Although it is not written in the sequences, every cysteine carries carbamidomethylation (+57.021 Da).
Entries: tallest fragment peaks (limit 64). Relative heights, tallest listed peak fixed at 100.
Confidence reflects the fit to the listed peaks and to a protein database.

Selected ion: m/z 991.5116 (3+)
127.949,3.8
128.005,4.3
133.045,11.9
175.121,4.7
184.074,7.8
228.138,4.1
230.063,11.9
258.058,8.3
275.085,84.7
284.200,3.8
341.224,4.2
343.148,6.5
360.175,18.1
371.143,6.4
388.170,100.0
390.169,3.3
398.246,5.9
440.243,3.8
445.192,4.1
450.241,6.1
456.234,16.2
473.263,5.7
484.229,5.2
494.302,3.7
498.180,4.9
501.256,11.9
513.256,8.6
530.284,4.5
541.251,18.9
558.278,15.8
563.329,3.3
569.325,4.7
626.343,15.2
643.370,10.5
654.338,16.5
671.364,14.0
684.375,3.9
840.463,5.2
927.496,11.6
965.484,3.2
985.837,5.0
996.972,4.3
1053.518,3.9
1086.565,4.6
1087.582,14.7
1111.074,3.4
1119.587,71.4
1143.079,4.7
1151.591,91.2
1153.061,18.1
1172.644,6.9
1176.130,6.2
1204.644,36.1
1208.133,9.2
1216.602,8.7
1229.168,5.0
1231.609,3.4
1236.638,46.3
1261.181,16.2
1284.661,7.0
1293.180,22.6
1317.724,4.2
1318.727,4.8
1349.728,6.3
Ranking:
1. CNLLGLPVITATQM(ox)LDSM(ox)QNNPRPTR | 90%
Precursor error: +15.2 ppm
Backbone bonds with an ion: 9 of 25
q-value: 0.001
Source protein: Pyruvate kinase (pyk, A0A1D2LXA8)
Protein positions: 268-293
Neutral mass: 2971.513 Da
Fragment assignments:
  133.045 a1
  175.121 y1
  228.138 int(NL)
  258.058 b2-NH3
  275.085 b2
  284.200 int(LLG)
  341.224 int(NLL)
  360.175 a3
  371.143 b3-NH3
  388.170 b3
  398.246 int(NLLG)
  473.263 a4
  484.229 b4-NH3
  501.256 b4
  530.284 a5
  541.251 b5-NH3
  558.278 b5
  643.370 a6
  654.338 b6-NH3
  671.364 b6
  985.837 p-NH3(3+)
  996.972 y17(2+)
  1053.518 y18(2+)
  1119.587 y20-CH4SO(2+)
  1143.079 y20-NH3(2+)
  1151.591 y20(2+)
  1176.130 y21-CH4SO(2+)
  1204.644 y22-CH4SO(2+)
  1208.133 y21(2+)
  1216.602 y10
  1236.638 y22(2+)
  1261.181 y23-CH4SO(2+)
  1284.661 y23-NH3(2+)
  1293.180 y23(2+)
  1317.724 y24-CH4SO(2+)
  1349.728 y24(2+)

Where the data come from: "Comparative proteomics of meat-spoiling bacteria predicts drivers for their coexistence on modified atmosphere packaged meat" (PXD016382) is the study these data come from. Conditions of this sample: material: bacterial cells; medium: meat simulation medium; time: exponential growth phase. Protease used: trypsin. The spectra come from Q Exactive HF-X, and fragmentation was by HCD.